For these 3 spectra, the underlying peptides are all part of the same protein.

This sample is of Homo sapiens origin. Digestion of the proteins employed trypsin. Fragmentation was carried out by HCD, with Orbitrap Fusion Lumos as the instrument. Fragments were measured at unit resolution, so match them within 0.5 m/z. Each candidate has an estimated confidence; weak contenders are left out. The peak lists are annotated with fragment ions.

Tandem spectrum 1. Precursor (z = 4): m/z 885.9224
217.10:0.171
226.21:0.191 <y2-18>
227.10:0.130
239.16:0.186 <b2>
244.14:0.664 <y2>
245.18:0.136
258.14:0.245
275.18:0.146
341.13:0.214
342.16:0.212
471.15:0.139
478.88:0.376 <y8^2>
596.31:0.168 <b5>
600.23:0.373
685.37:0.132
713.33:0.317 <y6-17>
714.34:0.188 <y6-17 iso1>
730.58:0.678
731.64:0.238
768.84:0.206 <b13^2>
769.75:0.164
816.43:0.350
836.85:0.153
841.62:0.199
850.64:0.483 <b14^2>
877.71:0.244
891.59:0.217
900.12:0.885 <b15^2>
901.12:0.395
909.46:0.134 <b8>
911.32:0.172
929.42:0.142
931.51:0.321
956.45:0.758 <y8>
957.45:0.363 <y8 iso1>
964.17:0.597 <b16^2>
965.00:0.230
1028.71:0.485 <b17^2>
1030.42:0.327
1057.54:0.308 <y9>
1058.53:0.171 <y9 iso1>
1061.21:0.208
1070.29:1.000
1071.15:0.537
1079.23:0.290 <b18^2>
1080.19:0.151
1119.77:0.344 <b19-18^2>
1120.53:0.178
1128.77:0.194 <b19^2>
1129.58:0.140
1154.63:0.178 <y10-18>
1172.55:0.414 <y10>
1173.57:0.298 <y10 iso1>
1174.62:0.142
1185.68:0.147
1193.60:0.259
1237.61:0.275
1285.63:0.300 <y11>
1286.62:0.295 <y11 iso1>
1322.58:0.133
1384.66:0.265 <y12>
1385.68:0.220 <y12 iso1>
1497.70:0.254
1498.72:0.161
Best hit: HTEEVNQASQFHQYVQETVIDTPEDEEIPK (90%)

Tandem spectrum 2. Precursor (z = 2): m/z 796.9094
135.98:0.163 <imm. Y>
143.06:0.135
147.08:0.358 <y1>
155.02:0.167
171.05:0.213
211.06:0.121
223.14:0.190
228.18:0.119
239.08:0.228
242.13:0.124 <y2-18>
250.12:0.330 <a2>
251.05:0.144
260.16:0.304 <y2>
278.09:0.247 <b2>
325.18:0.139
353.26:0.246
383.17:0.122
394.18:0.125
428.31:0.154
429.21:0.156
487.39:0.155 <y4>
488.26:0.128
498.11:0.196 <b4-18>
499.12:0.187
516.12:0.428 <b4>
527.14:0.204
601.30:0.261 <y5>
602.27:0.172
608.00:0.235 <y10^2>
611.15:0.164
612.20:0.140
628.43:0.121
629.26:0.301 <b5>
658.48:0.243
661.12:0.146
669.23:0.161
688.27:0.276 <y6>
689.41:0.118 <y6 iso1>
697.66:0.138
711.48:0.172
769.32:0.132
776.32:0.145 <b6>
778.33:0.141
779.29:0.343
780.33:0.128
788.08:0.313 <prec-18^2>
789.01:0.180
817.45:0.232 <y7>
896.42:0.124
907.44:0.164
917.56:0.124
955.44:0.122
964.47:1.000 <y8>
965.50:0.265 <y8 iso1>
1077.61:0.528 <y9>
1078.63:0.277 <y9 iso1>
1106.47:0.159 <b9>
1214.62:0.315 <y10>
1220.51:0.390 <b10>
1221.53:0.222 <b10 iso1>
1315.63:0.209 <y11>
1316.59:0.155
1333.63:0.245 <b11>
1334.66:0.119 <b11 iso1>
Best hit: NYTHIFESNNLIK (99%)

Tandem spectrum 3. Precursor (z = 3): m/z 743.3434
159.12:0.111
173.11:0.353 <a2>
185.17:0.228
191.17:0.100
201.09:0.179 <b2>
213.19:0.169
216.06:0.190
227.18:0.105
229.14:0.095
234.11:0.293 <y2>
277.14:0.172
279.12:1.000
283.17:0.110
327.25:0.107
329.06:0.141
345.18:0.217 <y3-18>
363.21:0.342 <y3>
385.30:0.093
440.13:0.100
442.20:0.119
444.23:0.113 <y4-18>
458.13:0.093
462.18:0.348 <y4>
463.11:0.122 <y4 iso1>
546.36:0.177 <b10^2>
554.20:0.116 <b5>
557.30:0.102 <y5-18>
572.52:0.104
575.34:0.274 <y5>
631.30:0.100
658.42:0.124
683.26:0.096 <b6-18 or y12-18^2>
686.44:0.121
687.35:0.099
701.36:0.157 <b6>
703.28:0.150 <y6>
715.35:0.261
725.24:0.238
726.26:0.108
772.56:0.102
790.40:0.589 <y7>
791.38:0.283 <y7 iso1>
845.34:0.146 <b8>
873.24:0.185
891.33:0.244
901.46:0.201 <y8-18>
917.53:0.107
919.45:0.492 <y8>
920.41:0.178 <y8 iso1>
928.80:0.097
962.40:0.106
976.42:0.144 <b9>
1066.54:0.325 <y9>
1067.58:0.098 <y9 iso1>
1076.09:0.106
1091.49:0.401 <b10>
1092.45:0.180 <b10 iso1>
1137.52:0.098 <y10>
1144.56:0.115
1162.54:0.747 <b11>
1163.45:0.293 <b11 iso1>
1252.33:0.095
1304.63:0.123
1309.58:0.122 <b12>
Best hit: SLSEHFSGMDAFESQIVESK (99%)

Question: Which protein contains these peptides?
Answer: Xin actin-binding repeat-containing protein 2 (XIRP2, A4UGR9).